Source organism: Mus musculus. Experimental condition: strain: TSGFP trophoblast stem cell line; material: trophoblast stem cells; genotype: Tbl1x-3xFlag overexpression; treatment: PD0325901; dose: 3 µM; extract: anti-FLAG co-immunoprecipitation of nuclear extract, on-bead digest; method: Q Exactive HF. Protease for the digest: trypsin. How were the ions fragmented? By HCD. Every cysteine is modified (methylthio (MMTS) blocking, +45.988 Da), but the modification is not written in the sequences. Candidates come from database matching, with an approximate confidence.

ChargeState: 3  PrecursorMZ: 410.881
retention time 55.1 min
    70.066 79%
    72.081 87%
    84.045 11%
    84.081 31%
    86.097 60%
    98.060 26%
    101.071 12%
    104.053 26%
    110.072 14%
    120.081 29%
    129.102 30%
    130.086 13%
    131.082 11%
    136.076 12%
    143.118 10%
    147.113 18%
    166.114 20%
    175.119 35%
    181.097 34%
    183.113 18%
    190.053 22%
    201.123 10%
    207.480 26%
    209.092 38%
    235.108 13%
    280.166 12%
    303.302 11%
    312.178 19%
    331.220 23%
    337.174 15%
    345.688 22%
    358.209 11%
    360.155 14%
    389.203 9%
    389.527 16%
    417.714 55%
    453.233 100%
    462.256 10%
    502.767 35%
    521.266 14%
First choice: EPVAGSPFDRR (0.99)
Modifications: none | Calculated mass: 1229.6153 Da | Bonds covered: 7 of 10 | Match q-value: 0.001 | Protein match: Hypermethylated in cancer 2 protein (Hic2, Q9JLZ6) | Position in protein: 344-354 | Species: Mus musculus
Fragment ions:
P immonium: 70.066
V immonium: 72.081
E-H2O immonium: 84.045
F immonium: 120.081
y2++: 166.114
y1: 175.119
b2-H2O: 209.092
y2: 331.220
y5-NH3++: 337.174
y5++: 345.688
internal PFD: 360.155
y6++: 389.203
y7++: 417.714
y8++: 453.233
y9++: 502.767